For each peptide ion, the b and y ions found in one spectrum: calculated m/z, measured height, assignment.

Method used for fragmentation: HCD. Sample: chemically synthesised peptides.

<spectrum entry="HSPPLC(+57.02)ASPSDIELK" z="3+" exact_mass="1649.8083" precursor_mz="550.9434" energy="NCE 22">
<productMz>1149.499 1119.535 959.504 888.467 850.388 801.435 763.356 713.866 704.383 692.318 617.350 560.271 532.288 502.324 444.737 425.697 419.204 401.221 389.239 382.181 346.663 322.151 266.648 260.197 225.098 210.106 147.113</productMz>
<y>0.01 0.03 0.24 0.31 0.15 1.00 0.18 0.03 0.07 0.12 0.01 0.05 0.36 0.01 0.20 0.28 0.02 0.44 0.01 0.40 0.33 0.01 0.05 0.04 0.03 0.05 0.01</y>
<label>"b11" "y10" "y9" "y8" "b8" "y7" "b7" "y13++" "y6" "b6" "y5" "y10++" "b5" "y4" "y8++" "b8++" "b4" "y7++" "y3" "b7++" "b6++" "b3" "b5++" "y2" "b2" "b4++" "y1"</label>
</spectrum>

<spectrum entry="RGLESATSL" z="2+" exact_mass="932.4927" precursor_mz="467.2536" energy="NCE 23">
<productMz>802.405 715.373 614.326 543.289 478.251 456.257 391.219 358.190 327.214 320.182 307.666 272.148 219.134 132.102</productMz>
<y>0.60 1.00 0.43 0.07 0.01 0.07 0.01 0.09 0.01 0.12 0.03 0.01 0.83 0.35</y>
<label>"b8" "b7" "b6" "b5" "y5" "b4" "y4" "b7++" "b3" "y3" "b6++" "b5++" "y2" "y1"</label>
</spectrum>

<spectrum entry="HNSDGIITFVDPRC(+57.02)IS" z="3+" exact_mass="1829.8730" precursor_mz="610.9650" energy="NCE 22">
<productMz>1094.530 993.482 985.474 863.422 847.414 846.414 838.405 806.880 747.345 737.358 632.318 624.274 547.769 511.190 497.245 493.241 423.711 419.706 369.182 316.663 110.071</productMz>
<y>0.19 0.19 0.20 0.07 0.14 0.36 0.22 0.10 0.39 0.36 1.00 0.56 0.07 0.04 0.09 0.07 0.05 0.32 0.08 0.07 0.12</y>
<label>"y9" "y8" "b9" "b15++" "y15++" "y7" "b8" "b14++" "y6" "b7" "y5" "b6" "y9++" "b5" "y8++" "b9++" "y7++" "b8++" "b7++" "y5++" "Imm-H"</label>
</spectrum>

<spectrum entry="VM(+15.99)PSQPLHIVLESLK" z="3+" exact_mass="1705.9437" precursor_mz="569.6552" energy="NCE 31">
<productMz>1363.794 1148.704 1051.651 938.567 804.445 801.508 730.927 688.424 682.401 589.356 574.856 559.254 476.271 469.787 347.229 260.197 247.111 147.113</productMz>
<y>0.01 0.29 0.02 0.09 0.01 0.10 1.00 0.11 0.09 0.05 0.13 0.01 0.04 0.05 0.09 0.05 0.26 0.09</y>
<label>"y12" "y10" "y9" "y8" "y14++" "y7" "y13++" "y6" "y12++" "y5" "y10++" "b5" "y4" "y8++" "y3" "y2" "b2" "y1"</label>
</spectrum>

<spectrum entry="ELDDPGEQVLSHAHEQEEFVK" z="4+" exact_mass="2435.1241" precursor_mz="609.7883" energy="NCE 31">
<productMz>1340.623 1253.591 1116.532 1045.495 982.479 933.953 908.436 905.442 884.363 840.921 779.393 776.891 756.305 727.357 693.664 670.815 655.322 651.335 627.299 622.971 558.770 523.251 522.292 485.241 393.250 246.181 243.134 197.128 147.113</productMz>
<y>0.01 0.01 0.05 0.08 0.06 0.21 0.07 0.07 0.03 0.12 0.04 0.18 0.01 0.32 0.06 0.22 1.00 0.01 0.09 0.05 0.04 0.05 0.03 0.01 0.04 0.05 0.03 0.33 0.12</y>
<label>"y11" "y10" "y9" "y8" "y17++" "y16++" "y7" "y15++" "b8" "y14++" "y6" "y13++" "b7" "y12++" "y18+++" "y11++" "y17+++" "y5" "y10++" "y16+++" "y9++" "y8++" "y4" "y12+++" "y3" "y2" "b2" "y3++" "y1"</label>
</spectrum>

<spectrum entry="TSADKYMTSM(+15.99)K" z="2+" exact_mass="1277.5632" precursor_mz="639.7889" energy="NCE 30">
<productMz>1132.465 1090.491 1019.454 985.430 904.427 898.398 797.350 776.332 666.309 613.268 589.265 545.749 510.230 503.246 482.228 452.717 381.180 375.151 294.148 260.124 189.087 147.113</productMz>
<y>0.07 0.58 0.67 0.12 0.51 0.18 0.32 1.00 0.43 0.69 0.95 0.91 0.17 0.18 0.50 0.20 0.33 0.64 0.36 0.07 0.90 0.60</y>
<label>"b10" "y9" "y8" "b9" "y7" "b8" "b7" "y6" "b6" "y5" "y10++" "y9++" "y8++" "b5" "y4" "y7++" "y3" "b4" "y2" "b3" "b2" "y1"</label>
</spectrum>

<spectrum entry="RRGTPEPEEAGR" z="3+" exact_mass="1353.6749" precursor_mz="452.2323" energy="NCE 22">
<productMz>884.411 658.315 599.794 590.789 562.278 561.263 526.760 462.238 432.220 349.191 329.661 303.178</productMz>
<y>0.09 0.57 0.09 0.13 0.06 0.06 0.36 0.10 0.14 1.00 0.32 0.19</y>
<label>"y8" "y6" "y11++" "b11++" "b10++" "y5" "b9++" "b8++" "y4" "b6++" "y6++" "y3"</label>
</spectrum>

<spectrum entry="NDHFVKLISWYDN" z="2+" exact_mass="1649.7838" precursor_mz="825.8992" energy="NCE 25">
<productMz>1421.721 1403.711 1284.662 1240.647 1137.594 1054.568 1038.526 967.536 910.430 854.452 768.878 759.872 741.368 711.364 702.359 684.262 620.827 613.273 597.230 514.204 484.272 411.151 367.136 248.088 230.077 133.061</productMz>
<y>0.02 0.07 0.14 0.21 0.14 0.17 0.16 0.61 0.05 0.23 0.12 1.00 0.12 0.54 0.32 0.31 0.16 0.38 0.18 0.26 0.03 0.51 0.30 0.22 0.05 0.11</y>
<label>"y11" "b11" "y10" "b10" "y9" "b9" "y8" "b8" "y7" "b7" "y12++" "b12++" "b6" "y11++" "b11++" "y5" "b10++" "b5" "y4" "b4" "b8++" "y3" "b3" "y2" "b2" "y1"</label>
</spectrum>

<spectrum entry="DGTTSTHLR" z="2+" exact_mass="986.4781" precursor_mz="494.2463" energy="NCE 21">
<productMz>714.389 700.290 613.342 526.310 436.733 425.262 408.222 357.698 175.119 173.056</productMz>
<y>0.95 0.26 0.56 0.53 1.00 0.20 0.45 0.26 0.24 0.21</y>
<label>"y6" "b7" "y5" "y4" "y8++" "y3" "y7++" "y6++" "y1" "b2"</label>
</spectrum>

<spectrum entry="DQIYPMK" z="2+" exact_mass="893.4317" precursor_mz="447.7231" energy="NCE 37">
<productMz>651.353 538.269 375.206 278.153 244.093 147.113</productMz>
<y>0.03 0.29 1.00 0.31 0.44 0.35</y>
<label>"y5" "y4" "y3" "y2" "b2" "y1"</label>
</spectrum>

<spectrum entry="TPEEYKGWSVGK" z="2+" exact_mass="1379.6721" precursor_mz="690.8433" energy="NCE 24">
<productMz>1234.574 1182.579 1177.552 1078.484 1053.536 991.452 924.494 761.430 748.351 640.320 633.336 620.256 617.791 591.793 527.272 457.193 390.235 328.150 303.203 204.134 199.108 147.113</productMz>
<y>0.10 0.20 0.23 0.06 0.19 0.11 0.27 0.20 0.17 1.00 0.31 0.14 0.03 0.50 0.02 0.17 0.14 0.13 0.08 0.39 0.14 0.09</y>
<label>"b11" "y10" "b10" "b9" "y9" "b8" "y8" "y7" "b6" "y11++" "y6" "b5" "b11++" "y10++" "y9++" "b4" "y4" "b3" "y3" "y2" "b2" "y1"</label>
</spectrum>

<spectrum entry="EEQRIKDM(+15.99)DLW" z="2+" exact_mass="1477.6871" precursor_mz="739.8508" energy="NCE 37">
<productMz>1274.604 1161.521 1046.494 899.458 784.431 656.336 637.806 581.264 543.252 523.750 450.233 318.181 259.092 205.097</productMz>
<y>0.06 0.28 0.11 1.00 0.80 0.50 0.14 0.83 0.96 0.32 0.22 0.30 0.18 0.84</y>
<label>"b10" "b9" "b8" "b7" "b6" "b5" "b10++" "b9++" "b4" "b8++" "b7++" "y2" "b2" "y1"</label>
</spectrum>

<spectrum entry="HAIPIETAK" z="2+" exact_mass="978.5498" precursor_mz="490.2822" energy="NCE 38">
<productMz>842.498 771.461 661.367 658.377 532.324 448.240 419.240 322.187 319.198 218.150 209.103 147.113</productMz>
<y>0.07 0.14 0.07 0.39 0.13 0.15 0.10 0.43 0.23 0.17 1.00 0.59</y>
<label>"y8" "y7" "b6" "y6" "b5" "y4" "b4" "b3" "y3" "y2" "b2" "y1"</label>
</spectrum>

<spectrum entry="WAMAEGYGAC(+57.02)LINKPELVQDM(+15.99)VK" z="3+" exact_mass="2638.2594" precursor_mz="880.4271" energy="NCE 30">
<productMz>1702.887 1542.856 1429.772 1316.688 1227.097 1202.645 1191.579 1126.058 1090.540 1074.550 1026.019 997.508 977.497 915.976 887.466 851.947 848.455 809.329 771.932 735.371 715.390 658.848 646.265 636.302 601.826 589.244 508.244 460.201 393.217 389.164 258.124 246.181 147.113</productMz>
<y>0.02 0.03 0.11 0.17 0.11 0.09 0.24 0.27 0.23 0.56 0.36 0.11 0.04 0.28 0.07 0.08 0.08 0.02 0.03 0.12 0.03 0.05 0.02 0.13 0.02 0.06 0.09 0.11 0.11 0.31 1.00 0.05 0.05</y>
<label>"y14" "y13" "y12" "y11" "y22++" "y10" "y21++" "y20++" "y19++" "y9" "y18++" "y17++" "y8" "y16++" "y15++" "y14++" "y7" "b7" "y13++" "y6" "y12++" "y11++" "b6" "y5" "y10++" "b5" "y4" "b4" "y3" "b3" "b2" "y2" "y1"</label>
</spectrum>